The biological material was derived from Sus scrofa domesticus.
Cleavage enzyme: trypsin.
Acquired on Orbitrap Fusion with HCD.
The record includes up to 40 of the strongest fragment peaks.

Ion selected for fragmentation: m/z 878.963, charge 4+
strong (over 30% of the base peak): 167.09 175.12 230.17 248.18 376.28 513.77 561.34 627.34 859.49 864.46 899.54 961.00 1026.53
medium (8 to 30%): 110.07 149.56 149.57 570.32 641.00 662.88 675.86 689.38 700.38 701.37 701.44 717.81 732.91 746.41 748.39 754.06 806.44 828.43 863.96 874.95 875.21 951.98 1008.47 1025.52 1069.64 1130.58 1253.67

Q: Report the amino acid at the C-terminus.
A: Lysine, K.

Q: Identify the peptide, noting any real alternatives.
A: [TMT6plex]-RDELPADLNPLEH[Carbamidomethyl]DFVEDK[TMT6plex]EVC[Carbamidomethyl]K[TMT6plex]
ID confidence: fairly confident

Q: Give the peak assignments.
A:
110.07: H immonium
230.17: tag ion
376.28: y(1)
513.77: b(7)^2+
561.34: y(5)^2+
570.32: b(8)^2+
627.34: b(9)^2+
641.00: y(11)^3+
675.86: b(10)^2+
732.91: y(8)^2+
746.41: y(4)-18
754.06: y(14)^3+
806.44: y(9)^2+
863.96: y(10)^2+
864.46: y(10)^2+ M+1
951.98: y(11)-18^2+
961.00: y(11)^2+
1025.52: y(12)^2+
1026.53: b(7)
1130.58: y(14)^2+
1253.67: b(9)

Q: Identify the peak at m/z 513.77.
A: Ion b(7)^2+ is the peak at m/z 513.77: the first 7 residues (RDELPAD), charge 2+.

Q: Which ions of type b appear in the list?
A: b7, b8, b9 and b10.

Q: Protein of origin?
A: Albumin (ALB, P08835), residues 318 to 340; it is shared, with other genes numbering 26.

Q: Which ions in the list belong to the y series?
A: y1, y5, y8, y9, y10, y11, y12 and y14.